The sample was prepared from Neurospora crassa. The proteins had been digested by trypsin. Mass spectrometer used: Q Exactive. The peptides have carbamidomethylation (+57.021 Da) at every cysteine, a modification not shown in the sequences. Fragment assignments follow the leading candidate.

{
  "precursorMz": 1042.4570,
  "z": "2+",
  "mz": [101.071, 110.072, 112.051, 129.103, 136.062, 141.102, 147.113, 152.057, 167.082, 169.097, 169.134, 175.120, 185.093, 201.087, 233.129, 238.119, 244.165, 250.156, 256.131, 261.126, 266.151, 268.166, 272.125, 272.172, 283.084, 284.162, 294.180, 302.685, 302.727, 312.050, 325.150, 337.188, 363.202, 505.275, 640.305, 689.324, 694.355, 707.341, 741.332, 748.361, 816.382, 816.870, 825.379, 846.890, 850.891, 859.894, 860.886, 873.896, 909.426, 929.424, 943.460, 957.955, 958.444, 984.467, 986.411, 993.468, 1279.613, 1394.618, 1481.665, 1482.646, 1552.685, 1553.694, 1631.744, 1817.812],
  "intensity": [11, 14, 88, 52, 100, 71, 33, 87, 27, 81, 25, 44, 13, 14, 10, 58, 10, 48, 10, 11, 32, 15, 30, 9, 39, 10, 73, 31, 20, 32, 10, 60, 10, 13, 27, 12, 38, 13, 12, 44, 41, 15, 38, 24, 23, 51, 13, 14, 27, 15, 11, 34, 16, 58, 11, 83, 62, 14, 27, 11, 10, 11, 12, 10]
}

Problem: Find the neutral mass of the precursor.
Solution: It is 2082.899 Da, since (m/z − 1.00728) × 2 gives that value.

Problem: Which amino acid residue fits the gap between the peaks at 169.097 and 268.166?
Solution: The spacing comes out at 99.069. That corresponds to valine (V), residue mass 99.068.

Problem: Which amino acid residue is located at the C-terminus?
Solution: Residue: lysine (K).

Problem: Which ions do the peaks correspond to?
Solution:
y1-18: 129.103
a2: 141.102
y1: 147.113
b2: 169.097
int PAS-18: 238.119
b3-18: 250.156
int PAS: 256.131
b3: 268.166
y2: 294.180
b4-98: 337.188
b6-98: 505.275
y14(2+): 640.305
b8-98: 707.341
y16(2+): 741.332
y8: 748.361
y18-18(2+): 816.382
y18-17(2+): 816.870
y18(2+): 825.379
b20-98(2+): 846.890
y19-98(2+): 859.894
y20-98(2+): 909.426
y21-98(2+): 957.955
parent-98(2+): 993.468
y14: 1279.613
y15: 1394.618
y16: 1481.665
y17: 1552.685
y17 isotope: 1553.694
y18-18: 1631.744

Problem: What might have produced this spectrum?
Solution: APVS(+79.97)PASDGGSSSRPGAGGDFK (confidence 0.99)

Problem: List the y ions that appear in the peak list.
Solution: y1, y2, y8, y14, y15, y16, y17 and y18.

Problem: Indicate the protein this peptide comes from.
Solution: Calcineurin binding protein (NCU01504, Q1K5K7), residues 212 to 233.

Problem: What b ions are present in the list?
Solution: b2 and b3.

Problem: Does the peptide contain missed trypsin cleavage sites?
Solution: No missed cleavages.